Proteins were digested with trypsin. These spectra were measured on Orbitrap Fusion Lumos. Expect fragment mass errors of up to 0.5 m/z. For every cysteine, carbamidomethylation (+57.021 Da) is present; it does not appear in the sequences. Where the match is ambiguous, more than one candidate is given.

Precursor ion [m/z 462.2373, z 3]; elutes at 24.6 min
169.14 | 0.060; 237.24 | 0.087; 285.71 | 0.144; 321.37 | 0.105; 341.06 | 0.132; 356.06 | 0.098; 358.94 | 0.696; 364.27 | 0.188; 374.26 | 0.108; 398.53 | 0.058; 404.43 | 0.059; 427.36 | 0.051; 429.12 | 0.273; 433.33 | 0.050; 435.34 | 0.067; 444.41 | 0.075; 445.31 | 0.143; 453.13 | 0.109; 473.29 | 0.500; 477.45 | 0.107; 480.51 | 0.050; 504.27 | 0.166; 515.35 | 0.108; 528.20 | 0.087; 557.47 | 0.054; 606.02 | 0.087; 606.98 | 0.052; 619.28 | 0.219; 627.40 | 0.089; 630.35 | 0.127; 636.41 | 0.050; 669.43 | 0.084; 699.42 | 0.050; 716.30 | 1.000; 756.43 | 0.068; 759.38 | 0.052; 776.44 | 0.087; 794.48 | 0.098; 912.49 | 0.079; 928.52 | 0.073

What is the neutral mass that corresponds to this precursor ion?
With 1.00728 as the proton mass, (m/z − 1.00728) × 3 = 1383.690 Da.

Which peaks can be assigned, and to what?
- b2 or b4++, 237.24
- b5++, 285.71
- y6++, 358.94
- b3, 374.26
- a4, 445.31
- b4, 473.29
- y4, 504.27
- b11++, 606.02
- y5, 619.28
- b6, 669.43
- y6-NH3, 699.42
- y6, 716.30
- y8, 912.49

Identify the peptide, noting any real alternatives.
HVHVPVPDEEAR
Reliability: secure, 99%